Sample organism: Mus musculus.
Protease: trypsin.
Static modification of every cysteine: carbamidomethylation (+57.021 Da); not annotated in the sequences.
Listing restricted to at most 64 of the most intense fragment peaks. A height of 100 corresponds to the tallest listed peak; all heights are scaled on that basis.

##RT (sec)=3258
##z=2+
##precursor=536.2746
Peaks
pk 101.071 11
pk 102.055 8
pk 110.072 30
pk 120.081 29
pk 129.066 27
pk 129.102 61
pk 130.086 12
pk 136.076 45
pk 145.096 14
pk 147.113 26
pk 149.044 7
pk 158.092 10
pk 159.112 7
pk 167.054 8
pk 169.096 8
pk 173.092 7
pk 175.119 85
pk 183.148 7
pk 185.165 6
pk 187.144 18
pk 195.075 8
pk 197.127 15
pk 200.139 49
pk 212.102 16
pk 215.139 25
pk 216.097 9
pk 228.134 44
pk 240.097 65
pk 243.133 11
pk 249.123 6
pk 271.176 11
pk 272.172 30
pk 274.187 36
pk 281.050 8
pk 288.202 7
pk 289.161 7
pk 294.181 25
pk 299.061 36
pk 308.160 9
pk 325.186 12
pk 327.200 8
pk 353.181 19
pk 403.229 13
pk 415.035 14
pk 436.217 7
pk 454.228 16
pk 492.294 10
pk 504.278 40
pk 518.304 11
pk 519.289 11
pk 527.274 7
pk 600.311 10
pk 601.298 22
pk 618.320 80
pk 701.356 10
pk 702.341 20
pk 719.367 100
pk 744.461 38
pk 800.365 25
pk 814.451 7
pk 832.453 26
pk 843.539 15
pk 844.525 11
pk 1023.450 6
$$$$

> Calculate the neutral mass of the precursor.
Multiplying (m/z − 1.00728) by 2 gives a neutral mass of 1070.535 Da.

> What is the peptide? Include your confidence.
1) (pyro)-QQLTNTEVR - 99%

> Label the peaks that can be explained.
101.071 = immonium Q | 102.055 = immonium E | 158.092 = y1-NH3 | 175.119 = y1 | 187.144 = LT-CO internal | 197.127 = LT-H2O internal | 212.102 = a2 | 215.139 = LT internal | 216.097 = TN internal | 240.097 = b2 | 274.187 = y2 | 325.186 = a3 | 353.181 = b3 | 403.229 = y3 | 436.217 = b4-H2O | 454.228 = b4 | 504.278 = y4 | 527.274 = precursor-H2O^2 | 600.311 = y5-H2O | 601.298 = y5-NH3 | 618.320 = y5 | 701.356 = y6-H2O | 702.341 = y6-NH3 | 719.367 = y6 | 832.453 = y7

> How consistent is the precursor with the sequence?
The m/z calculates to 536.2751, so the error is -0.9 ppm.

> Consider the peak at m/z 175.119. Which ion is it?
The peak at m/z 175.119 comes from y1, that is, the last residue (R), charge 1+.

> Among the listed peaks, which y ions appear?
y1, y2, y3, y4, y5, y6 and y7.

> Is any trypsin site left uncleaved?
None were missed.